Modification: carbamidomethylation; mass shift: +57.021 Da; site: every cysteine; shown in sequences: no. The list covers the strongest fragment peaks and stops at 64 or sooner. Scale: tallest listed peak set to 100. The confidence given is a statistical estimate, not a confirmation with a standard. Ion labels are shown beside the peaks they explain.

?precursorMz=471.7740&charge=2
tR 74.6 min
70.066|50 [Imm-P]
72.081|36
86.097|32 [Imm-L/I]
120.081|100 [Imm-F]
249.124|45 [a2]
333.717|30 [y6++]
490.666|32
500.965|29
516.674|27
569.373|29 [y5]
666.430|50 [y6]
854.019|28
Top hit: FEPPALLR (0.90)
Chemical formula: C45H71N11O11; Calculated monoisotopic mass: 941.5335 Da; Mass error: -0.0 ppm; Precursor neutral mass: 941.533 Da; Residues the ladder does not order: F1-E2, P4-R8

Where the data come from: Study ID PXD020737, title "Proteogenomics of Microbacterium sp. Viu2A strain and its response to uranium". The origin of the sample is Microbacterium sp. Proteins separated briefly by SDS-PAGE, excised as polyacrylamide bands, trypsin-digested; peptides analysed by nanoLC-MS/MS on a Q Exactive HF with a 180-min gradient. The sample: strain: Viu2A. Peptides were generated by digestion with trypsin. Instrument of acquisition: Q Exactive HF.